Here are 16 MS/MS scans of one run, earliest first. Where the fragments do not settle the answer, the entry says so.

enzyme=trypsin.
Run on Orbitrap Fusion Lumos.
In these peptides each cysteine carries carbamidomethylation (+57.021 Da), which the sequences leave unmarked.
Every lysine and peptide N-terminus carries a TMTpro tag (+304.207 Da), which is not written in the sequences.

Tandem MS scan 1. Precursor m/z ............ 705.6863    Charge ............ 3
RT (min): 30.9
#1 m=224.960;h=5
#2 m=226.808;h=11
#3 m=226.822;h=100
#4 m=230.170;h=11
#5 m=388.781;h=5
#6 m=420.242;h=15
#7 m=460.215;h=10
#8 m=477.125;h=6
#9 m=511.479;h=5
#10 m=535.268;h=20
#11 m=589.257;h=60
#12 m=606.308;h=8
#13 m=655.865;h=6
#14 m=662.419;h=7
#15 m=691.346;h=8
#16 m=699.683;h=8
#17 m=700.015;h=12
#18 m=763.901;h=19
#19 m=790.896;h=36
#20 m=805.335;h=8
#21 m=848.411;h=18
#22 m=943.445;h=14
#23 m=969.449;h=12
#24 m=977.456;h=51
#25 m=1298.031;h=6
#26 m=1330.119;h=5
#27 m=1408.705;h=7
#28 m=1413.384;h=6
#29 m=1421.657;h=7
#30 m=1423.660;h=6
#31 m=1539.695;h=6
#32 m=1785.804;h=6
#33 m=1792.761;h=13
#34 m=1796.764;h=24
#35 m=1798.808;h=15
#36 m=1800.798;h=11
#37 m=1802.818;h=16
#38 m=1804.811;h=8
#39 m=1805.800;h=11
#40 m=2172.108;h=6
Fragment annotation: y5 (589.257) | y12 2+ (790.896) | b2 (535.268) | b9 2+ (763.901) | y13 2+ (848.411) | b1 (420.242) | prec-NH3 3+ (700.015) | y4 (460.215) | y7 (805.335) | b3 (606.308) | prec-H2O 3+ (699.683) | y10 (1408.705) | b7 2+ (655.865)
Potential peptides: {"DDATGNKTDED(-18.01)STR": "35%", "DDATGNKTDEDST(-18.01)R": "30%", "DDATGNKTDEDS(-18.01)TR": "20%"}
Same sequence; the site is what is uncertain.
Source protein: Major outer membrane protein (Bd0427, Q6MQN4)
Species: Bdellovibrio bacteriovorus
Measured neutral mass: 2114.037 Da

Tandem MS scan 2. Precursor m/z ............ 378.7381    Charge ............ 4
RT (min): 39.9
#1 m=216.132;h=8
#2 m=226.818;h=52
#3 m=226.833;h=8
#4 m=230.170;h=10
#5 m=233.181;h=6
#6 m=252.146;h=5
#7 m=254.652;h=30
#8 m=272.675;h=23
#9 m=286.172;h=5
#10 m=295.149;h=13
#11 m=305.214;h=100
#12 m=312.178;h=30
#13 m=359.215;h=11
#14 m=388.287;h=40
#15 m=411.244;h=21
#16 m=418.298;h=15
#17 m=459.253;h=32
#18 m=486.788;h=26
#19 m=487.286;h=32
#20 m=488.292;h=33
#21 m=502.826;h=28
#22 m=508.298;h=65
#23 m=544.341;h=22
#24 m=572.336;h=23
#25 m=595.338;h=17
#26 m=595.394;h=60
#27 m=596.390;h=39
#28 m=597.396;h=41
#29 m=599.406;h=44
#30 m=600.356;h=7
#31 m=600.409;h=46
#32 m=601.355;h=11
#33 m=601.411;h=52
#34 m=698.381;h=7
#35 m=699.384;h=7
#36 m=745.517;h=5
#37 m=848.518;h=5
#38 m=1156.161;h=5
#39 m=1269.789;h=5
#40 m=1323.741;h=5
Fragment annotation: whole tag (305.214) | y4 (508.298) | b2 (459.253) | y2 (312.178) | y4 2+ (254.652) | b4 2+ (502.826) | b3 (572.336) | a3 (544.341) | y3 (411.244) | y2-NH3 (295.149)
Potential peptides: {"D(-18.01)GLKPVHR": "90%"}
Chemical formula: C56[13C]14H116N16[15N]4O16
Theoretical neutral mass: 1510.9229 Da
Precursor mass error: +0.2 ppm
Source protein: DNA gyrase subunit A (gyrA, Q6MRR7)
Species: Bdellovibrio bacteriovorus
Measured neutral mass: 1510.923 Da

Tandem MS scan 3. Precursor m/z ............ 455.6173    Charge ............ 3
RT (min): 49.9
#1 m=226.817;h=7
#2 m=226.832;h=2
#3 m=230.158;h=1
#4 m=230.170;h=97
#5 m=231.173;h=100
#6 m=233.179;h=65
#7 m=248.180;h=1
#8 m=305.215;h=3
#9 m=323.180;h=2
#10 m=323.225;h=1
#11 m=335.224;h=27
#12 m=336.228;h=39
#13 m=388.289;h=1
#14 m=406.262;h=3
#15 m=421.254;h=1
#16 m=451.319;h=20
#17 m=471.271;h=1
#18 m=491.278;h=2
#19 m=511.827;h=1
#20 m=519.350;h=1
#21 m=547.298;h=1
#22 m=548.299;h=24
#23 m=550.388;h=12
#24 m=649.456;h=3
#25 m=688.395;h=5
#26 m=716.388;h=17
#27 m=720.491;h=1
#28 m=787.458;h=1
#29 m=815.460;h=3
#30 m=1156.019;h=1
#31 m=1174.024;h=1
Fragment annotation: b3 (548.299) | y1 (451.319) | b5 (716.388) | y2 (550.388) | a5 (688.395) | b6 (815.460) | y3 (649.456) | whole tag (305.215) | b2 (491.278) | y4 (720.491) | a6 (787.458)
Potential peptides: {"S(+27.99)AGPAVVK": "90%"}
Chemical formula: C49[13C]14H107N11[15N]4O17
Theoretical neutral mass: 1363.8320 Da
Precursor mass error: -1.4 ppm
Source protein: Small ribosomal subunit protein uS2 (rpsB, Q6MGY6)
Species: Bdellovibrio bacteriovorus
Measured neutral mass: 1363.830 Da

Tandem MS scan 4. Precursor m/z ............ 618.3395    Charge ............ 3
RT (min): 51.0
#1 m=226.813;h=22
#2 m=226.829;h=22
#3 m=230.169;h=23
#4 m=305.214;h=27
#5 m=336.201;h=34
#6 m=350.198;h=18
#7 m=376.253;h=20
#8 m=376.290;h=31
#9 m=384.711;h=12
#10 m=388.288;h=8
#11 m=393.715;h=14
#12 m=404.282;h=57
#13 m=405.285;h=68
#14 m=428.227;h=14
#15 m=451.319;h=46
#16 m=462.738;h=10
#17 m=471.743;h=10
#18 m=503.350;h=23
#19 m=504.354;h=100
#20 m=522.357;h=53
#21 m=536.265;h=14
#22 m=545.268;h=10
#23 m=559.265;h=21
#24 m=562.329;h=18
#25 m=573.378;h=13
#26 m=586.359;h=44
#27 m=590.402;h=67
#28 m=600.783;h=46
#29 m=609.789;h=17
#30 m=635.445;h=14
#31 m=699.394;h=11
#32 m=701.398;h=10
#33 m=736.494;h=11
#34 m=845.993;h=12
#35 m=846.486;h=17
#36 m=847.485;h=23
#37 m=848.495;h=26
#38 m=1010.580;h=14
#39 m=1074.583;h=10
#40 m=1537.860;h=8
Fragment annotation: y2 (522.357) | b8-H2O 2+ (600.783) | y1 (451.319) | whole tag (305.214) | y5-NH3 (848.495) | b7 2+ (559.265) | b1 (376.253) | b3 2+ (350.198) | b2 (562.329) | b8 2+ (609.789) | y3 (635.445) | b4 2+ (393.715) | b4-H2O 2+ (384.711) | b3 (699.394) | y4 (736.494)
Potential peptides: {"AWHSS(+27.99)SETIAK": "45%", "AWHSSS(+27.99)ETIAK": "40%"}
Same sequence; the site is what is uncertain.
Measured neutral mass: 1851.997 Da

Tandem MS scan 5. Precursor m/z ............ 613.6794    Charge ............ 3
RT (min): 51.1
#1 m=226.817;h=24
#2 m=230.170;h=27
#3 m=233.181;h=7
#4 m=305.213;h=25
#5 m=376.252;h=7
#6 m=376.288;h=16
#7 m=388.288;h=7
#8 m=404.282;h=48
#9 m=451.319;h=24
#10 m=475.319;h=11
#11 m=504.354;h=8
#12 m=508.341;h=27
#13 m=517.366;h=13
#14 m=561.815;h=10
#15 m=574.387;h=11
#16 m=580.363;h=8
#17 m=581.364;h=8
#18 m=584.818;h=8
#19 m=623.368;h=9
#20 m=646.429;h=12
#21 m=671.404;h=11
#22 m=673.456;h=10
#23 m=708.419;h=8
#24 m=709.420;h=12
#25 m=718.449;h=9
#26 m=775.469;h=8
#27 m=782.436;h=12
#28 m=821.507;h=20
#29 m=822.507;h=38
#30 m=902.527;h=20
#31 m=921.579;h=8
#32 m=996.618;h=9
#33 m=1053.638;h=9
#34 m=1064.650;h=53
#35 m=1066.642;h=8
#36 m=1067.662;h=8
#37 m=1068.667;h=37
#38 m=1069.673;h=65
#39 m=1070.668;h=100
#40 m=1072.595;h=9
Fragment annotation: y2 (508.341) | whole tag (305.213) | y1 (451.319) | b7 (902.527) | y4-H2O (782.436) | b2 (475.319) | b3 (574.387) | y3 (671.404) | b4 (673.456) | b9 2+ (584.818) | b1 (376.252)
Potential peptides: {"AVVVGGDHT(+27.99)YGK": "90%"}
Chemical formula: C70[13C]14H133N17[15N]4O24
Theoretical neutral mass: 1838.0183 Da
Precursor mass error: -1.1 ppm
Source protein: Tail-specific protease (prc, Q6MP94)
Species: Bdellovibrio bacteriovorus
Measured neutral mass: 1838.016 Da

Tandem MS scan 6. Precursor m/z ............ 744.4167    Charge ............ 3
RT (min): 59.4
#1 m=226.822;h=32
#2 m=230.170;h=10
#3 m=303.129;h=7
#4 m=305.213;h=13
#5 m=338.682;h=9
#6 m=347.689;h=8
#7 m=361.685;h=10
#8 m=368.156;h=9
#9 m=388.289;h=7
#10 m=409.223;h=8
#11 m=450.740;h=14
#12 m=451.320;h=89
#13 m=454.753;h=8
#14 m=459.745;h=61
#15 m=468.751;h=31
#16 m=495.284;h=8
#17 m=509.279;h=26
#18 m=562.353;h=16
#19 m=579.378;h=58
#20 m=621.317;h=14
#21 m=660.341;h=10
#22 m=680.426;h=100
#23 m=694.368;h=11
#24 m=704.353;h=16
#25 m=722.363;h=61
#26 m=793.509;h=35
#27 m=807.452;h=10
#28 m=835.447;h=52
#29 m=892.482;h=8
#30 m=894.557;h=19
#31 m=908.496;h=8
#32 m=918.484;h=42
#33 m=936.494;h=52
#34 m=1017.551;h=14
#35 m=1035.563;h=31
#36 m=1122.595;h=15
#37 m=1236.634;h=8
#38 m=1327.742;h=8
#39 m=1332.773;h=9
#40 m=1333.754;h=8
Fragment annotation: y3 (680.426) | y1 (451.320) | b5 (722.363) | y2 (579.378) | b7 (936.494) | b6 (835.447) | b7-H2O (918.484) | y4 (793.509) | b8 (1035.563) | y5 (894.557) | y2-NH3 (562.353) | b5-H2O (704.353) | b9 (1122.595) | b8-H2O (1017.551) | b4 (621.317) | whole tag (305.213) | a5 (694.368) | a6 (807.452) | a7 (908.496) | b10 (1236.634) | internal SNT (303.129)
Potential peptides: {"SGS(+27.99)GTLTVSNTTLTQK": "45%", "S(+27.99)GSGTLTVSNTTLTQK": "40%"}
Same sequence; the site is what is uncertain.
Measured neutral mass: 2230.228 Da

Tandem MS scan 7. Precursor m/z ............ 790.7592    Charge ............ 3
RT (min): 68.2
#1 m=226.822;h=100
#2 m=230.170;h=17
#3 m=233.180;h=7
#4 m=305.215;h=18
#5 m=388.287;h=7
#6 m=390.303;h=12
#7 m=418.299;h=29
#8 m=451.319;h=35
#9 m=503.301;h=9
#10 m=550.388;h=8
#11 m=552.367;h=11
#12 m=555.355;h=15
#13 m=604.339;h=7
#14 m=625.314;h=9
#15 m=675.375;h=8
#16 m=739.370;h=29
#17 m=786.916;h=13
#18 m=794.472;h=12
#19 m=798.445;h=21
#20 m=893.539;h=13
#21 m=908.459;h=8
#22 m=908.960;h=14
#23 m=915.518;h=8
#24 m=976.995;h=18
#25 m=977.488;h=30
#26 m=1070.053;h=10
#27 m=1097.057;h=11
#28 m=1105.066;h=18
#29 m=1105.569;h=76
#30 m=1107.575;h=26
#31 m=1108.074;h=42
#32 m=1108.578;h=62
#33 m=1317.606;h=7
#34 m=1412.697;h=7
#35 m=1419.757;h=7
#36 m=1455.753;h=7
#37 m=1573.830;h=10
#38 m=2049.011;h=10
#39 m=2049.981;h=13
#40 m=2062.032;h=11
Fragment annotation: y1 (451.319) | y17 2+ 13C (977.488) | b1 (418.299) | b11 2+ (739.370) | b5 (798.445) | y17 2+ (976.995) | whole tag (305.215) | b2 (555.355) | y16 2+ 13C (908.960) | y13 2+ (786.916) | y7 (893.539) | a1 (390.303) | y6 (794.472) | y2 (552.367) | y16 2+ (908.459)
Potential peptides: {"LHGGEPANFLDVGGGATK with a sodium ion in place of a proton (+21.982 Da) (unlocalised)": "40%"}
Measured neutral mass: 2369.256 Da

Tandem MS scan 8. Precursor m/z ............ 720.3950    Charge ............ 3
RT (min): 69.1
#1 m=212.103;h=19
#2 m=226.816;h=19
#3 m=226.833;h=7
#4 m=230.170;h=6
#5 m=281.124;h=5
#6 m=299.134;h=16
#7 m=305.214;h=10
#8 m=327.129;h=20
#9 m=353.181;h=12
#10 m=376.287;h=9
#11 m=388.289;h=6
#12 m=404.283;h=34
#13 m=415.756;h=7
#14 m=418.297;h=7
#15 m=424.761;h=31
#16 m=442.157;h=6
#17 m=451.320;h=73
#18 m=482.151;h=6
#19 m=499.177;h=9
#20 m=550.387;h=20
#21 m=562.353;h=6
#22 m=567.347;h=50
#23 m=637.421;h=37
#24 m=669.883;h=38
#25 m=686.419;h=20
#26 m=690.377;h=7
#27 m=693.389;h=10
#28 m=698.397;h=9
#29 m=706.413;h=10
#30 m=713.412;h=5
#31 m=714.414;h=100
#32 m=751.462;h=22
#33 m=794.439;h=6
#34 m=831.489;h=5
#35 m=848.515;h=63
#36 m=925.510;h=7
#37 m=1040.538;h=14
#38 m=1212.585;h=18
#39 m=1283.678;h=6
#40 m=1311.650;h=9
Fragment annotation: b3 (714.414) | y1 (451.320) | y5 (848.515) | b2 (567.347) | y3 (637.421) | b1 (404.283) | y5 2+ (424.761) | y4 (751.462) | internal PND (327.129) | y2 (550.387) | a3 (686.419) | internal PN (212.103) | b8 (1212.585) | internal PNS (299.134) | b6 (1040.538) | whole tag (305.214) | internal PNDN(+0.98)G (499.177) | b9 (1311.650) | a1 (376.287) | b5 (925.510) | y5-H2O 2+ (415.756) | internal PNDN(+0.98) (442.157) | y5-NH3 (831.489) | internal PNS-H2O (281.124)
Potential peptides: {"VYFPNDN(+0.98)GVPNSVK": "95%"}
Chemical formula: C86[13C]14H153N19[15N]4O29
Theoretical neutral mass: 2158.1556 Da
Precursor mass error: +3.5 ppm
Source protein: N-acetyltransferase domain-containing protein (Bd0206, Q6MR88)
Species: Bdellovibrio bacteriovorus
Measured neutral mass: 2158.163 Da

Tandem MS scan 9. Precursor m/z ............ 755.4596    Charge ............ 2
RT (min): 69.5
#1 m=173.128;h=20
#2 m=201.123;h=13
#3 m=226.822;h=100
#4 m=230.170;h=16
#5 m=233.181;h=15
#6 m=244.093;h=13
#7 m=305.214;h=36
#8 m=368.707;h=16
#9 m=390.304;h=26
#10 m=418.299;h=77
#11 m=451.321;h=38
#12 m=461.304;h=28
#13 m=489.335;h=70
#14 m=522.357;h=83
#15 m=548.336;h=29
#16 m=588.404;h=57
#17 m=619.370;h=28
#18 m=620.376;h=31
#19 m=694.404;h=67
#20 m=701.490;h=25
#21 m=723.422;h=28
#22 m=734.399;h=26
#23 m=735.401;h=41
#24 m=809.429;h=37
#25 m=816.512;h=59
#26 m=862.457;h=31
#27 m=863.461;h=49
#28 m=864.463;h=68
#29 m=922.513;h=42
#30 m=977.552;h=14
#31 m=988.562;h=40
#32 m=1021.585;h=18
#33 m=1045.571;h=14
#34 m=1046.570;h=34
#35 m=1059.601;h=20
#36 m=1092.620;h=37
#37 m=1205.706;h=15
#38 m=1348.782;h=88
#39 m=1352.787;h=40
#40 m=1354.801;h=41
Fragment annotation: y2 (522.357) | b1 (418.299) | b2 (489.335) | y4 (694.404) | b5 (816.512) | b3 (588.404) | y6 (922.513) | b7 (988.562) | y1 (451.321) | y8 (1092.620) | y5 (809.429) | whole tag (305.214) | y3-H2O (619.370) | a1 (390.304) | b4 (701.490) | b8 (1059.601) | y7 (1021.585) | internal GDA (244.093)
Potential peptides: {"LAVLN(+0.98)GDAK": "99%"}
Chemical formula: C55[13C]14H118N12[15N]4O20
Theoretical neutral mass: 1508.9059 Da
Precursor mass error: -0.9 ppm
Measured neutral mass: 1508.905 Da

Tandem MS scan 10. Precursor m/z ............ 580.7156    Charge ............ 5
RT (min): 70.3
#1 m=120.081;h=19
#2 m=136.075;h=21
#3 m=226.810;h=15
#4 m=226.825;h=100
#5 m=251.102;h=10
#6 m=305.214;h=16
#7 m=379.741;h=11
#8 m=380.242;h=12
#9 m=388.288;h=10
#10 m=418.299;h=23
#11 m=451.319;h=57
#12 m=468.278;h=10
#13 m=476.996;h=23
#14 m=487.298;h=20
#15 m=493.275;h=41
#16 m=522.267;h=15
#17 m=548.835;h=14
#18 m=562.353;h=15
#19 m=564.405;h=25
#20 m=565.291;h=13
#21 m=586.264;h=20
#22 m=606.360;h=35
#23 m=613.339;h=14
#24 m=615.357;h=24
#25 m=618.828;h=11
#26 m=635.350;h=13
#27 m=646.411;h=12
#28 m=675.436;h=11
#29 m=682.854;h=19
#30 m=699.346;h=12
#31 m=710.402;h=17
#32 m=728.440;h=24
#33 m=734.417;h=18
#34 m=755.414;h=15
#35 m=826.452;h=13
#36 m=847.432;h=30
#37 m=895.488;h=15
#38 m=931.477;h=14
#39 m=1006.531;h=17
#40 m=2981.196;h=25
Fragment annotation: b11 2+ (847.432) | Imm-Y (136.075) | b8 2+ (682.854) | b3 (710.402) | whole tag (305.214) | y7 (755.414) | b13 2+ (931.477) | y5 (613.339) | b11 3+ (565.291) | y8 (826.452) | b7 2+ (618.828) | b1 (468.278)
Potential peptides: {"YELH(+15.99)HHVQITDPAIVAAATLSHR": "15%", "YELHH(+15.99)HVQITDPAIVAAATLSHR": "15%", "YELHHH(+15.99)VQITDPAIVAAATLSHR": "15%"}
Same sequence; the site is what is uncertain.
Measured neutral mass: 2898.542 Da

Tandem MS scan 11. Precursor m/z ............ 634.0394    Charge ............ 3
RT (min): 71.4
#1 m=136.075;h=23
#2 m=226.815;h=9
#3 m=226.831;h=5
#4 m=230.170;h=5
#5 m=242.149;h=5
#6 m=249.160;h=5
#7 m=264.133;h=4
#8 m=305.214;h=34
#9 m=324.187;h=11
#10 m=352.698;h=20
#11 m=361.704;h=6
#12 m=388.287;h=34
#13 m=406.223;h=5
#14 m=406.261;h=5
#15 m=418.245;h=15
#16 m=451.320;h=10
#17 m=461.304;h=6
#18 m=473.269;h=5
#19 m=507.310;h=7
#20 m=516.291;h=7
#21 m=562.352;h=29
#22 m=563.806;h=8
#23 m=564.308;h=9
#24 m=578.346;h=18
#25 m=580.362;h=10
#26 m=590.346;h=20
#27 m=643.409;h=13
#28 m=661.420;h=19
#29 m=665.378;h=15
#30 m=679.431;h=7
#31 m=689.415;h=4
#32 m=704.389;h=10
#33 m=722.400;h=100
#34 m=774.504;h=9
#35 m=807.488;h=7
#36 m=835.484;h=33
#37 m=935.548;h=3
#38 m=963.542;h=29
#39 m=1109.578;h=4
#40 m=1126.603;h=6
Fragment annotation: no ion series assigned
Potential peptides: no confident match
Measured neutral mass: 1899.096 Da

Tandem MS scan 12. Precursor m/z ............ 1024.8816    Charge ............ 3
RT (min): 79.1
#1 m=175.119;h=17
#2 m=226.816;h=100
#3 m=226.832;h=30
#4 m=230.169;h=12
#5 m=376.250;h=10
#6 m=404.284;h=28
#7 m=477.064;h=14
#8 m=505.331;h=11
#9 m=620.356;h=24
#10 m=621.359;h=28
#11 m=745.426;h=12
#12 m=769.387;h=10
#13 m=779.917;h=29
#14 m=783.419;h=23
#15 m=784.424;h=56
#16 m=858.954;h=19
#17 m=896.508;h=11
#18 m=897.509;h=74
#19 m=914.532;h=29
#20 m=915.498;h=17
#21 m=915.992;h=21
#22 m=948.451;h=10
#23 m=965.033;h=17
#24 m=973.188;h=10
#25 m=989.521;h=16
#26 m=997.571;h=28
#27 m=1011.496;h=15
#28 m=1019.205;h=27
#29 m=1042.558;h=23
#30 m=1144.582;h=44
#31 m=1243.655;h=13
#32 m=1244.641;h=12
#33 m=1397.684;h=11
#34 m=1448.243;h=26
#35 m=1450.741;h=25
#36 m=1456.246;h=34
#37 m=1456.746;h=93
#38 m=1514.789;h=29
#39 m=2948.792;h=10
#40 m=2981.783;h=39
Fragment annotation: y9 (1144.582) | b8 2+ (779.917) | y13 (1514.789) | prec-NH3 3+ (1019.205) | y15 2+ (1042.558) | b11 2+ 13C (915.992) | b10 2+ (858.954) | y1 (175.119) | b12 2+ (965.033) | b11 2+ (915.498) | b6 (989.521) | y10 (1243.655) | b1 (376.250) | y7 (948.451)
Potential peptides: {"AEQQLDKDSAIVPVYYYVNAR and a sodium ion in place of a proton (+21.982 Da), position not fixed by the fragments": "40%"}
Measured neutral mass: 3071.623 Da

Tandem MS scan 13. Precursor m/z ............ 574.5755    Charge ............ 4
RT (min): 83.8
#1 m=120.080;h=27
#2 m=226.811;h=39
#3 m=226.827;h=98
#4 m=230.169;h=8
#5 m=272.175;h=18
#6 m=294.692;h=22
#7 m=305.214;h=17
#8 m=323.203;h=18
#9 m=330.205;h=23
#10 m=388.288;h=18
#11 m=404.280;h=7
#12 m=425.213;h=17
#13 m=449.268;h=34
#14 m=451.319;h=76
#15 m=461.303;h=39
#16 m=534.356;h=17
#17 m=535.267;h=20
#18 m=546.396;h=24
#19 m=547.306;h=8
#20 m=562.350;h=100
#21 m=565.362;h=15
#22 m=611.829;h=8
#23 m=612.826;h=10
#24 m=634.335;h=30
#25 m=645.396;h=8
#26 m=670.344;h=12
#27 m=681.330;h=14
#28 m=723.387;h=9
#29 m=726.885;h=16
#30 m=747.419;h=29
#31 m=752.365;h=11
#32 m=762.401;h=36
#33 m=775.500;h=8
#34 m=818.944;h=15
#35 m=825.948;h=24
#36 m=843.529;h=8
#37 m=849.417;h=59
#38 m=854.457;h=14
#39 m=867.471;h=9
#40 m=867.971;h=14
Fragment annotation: b3 (562.350) | y1 (451.319) | y11 2+ (762.401) | b2 (449.268) | y2 2+ (294.692) | y3 2+ (323.203) | a3 (534.356) | whole tag (305.214) | y10 2+ (726.885) | y12 2+ (818.944) | y13 2+ 13C (867.971) | y9 2+ (670.344) | y8 2+ (612.826) | y13 2+ (867.471) | b6 (843.529) | y3 (645.396)
Potential peptides: {"GSLPIALDEVITDGHK with a sodium ion in place of a proton (+21.982 Da); the site is not settled": "90%"}
Measured neutral mass: 2294.273 Da

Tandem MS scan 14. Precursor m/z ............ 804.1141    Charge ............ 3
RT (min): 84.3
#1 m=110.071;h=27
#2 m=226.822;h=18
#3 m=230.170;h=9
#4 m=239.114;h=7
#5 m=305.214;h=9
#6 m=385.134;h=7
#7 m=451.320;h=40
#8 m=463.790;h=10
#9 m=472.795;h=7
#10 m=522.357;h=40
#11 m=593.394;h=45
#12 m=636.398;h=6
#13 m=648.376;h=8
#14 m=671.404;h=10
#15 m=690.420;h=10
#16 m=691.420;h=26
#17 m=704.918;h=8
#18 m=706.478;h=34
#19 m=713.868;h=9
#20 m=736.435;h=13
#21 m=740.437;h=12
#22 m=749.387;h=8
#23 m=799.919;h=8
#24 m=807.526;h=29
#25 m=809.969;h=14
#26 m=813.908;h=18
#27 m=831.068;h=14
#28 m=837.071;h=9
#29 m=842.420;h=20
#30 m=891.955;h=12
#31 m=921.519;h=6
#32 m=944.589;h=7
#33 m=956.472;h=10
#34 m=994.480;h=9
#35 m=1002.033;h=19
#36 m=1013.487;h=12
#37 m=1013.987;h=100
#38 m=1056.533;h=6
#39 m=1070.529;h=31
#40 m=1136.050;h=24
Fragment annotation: y1 (451.320) | y2 (522.357) | whole tag (305.214) | b7 (994.480) | y3 (636.398)
Potential peptides: {"EMN(+0.98)GSLGVLAQQLQNAK": "50%", "LVM(+15.99)QEYPIHCLIAAK": "10%"}
The fragments do not clearly separate these candidates.
Measured neutral mass: 2409.320 Da

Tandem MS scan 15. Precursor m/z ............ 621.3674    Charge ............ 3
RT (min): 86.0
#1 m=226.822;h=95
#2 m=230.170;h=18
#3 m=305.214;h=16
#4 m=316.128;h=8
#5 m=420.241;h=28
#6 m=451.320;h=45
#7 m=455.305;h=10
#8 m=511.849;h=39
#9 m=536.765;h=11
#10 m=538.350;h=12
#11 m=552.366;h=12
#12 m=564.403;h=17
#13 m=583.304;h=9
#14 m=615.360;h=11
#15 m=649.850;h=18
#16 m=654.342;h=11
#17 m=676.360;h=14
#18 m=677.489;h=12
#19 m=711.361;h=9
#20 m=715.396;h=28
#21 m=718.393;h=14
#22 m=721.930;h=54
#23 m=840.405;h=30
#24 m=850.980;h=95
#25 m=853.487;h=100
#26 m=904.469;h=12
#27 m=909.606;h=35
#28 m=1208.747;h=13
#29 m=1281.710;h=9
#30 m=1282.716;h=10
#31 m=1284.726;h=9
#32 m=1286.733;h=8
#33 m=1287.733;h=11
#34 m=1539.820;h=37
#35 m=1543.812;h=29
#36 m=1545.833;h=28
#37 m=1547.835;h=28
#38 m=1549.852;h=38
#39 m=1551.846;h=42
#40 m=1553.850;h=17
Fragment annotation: no ion series assigned
Potential peptides: unidentified
Measured neutral mass: 1861.080 Da

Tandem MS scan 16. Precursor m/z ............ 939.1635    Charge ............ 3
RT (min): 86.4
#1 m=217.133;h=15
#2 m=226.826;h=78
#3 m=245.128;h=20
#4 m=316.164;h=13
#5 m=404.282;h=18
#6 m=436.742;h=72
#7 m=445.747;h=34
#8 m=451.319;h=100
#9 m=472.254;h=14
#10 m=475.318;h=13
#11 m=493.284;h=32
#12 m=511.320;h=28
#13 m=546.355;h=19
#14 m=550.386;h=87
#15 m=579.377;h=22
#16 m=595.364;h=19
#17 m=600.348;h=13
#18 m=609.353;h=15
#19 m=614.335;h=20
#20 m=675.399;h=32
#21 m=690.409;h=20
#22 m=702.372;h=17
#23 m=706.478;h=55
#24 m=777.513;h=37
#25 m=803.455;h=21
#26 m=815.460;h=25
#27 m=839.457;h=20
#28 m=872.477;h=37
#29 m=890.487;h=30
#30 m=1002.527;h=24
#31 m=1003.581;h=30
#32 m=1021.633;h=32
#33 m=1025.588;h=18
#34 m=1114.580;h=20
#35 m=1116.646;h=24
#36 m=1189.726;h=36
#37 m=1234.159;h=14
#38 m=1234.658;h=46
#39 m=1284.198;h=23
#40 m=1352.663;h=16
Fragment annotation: y1 (451.319) | b7 (872.477) | b6 (815.460) | y6 (1002.527) | y3 (579.377) | b10 (1114.580) | y5 (839.457) | y4-H2O (690.409) | b5 (702.372)
Potential peptides: {"GPDGALGGANLGTSDLLYMT(+27.99)GAK": "40%"}
Measured neutral mass: 2814.469 Da